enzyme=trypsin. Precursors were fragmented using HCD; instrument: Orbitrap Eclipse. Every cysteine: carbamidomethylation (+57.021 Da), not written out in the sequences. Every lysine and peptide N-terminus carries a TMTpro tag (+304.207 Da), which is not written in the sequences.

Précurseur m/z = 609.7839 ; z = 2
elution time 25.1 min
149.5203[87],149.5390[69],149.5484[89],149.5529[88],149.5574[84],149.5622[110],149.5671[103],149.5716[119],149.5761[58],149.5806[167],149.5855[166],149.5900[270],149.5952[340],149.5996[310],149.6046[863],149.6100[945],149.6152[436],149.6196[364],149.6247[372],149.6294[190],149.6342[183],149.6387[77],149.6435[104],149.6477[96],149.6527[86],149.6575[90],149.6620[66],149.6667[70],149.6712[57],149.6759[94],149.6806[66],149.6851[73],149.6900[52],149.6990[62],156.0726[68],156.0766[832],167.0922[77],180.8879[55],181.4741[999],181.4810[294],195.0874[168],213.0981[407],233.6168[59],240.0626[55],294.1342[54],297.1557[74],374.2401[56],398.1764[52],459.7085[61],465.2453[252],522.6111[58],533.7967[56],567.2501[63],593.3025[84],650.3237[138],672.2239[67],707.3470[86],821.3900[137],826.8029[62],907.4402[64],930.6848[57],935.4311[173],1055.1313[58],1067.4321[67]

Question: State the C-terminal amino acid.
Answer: H = histidine.

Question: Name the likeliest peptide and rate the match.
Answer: CQGGNNAGH
How sure: 99%

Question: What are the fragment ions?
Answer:
m/z 156.08: y1
m/z 213.10: y2
m/z 465.25: b1
m/z 935.43: b6
m/z 195.09: y2-H2O
m/z 650.32: b3
m/z 821.39: b5
m/z 707.35: b4
m/z 593.30: b2
m/z 907.44: a6
m/z 398.18: y4

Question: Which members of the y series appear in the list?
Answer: y1, y2 and y4.

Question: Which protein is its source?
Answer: Adenylosuccinate synthetase isozyme 2 (ADSS2, P30520, Homo sapiens), residues 60 to 68 (not unique: other genes encoding it, 3).

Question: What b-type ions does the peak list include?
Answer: b1, b2, b3, b4, b5 and b6.

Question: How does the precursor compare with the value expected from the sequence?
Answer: The calculated m/z equals 609.7839; accordingly, the error equals 0.0 ppm.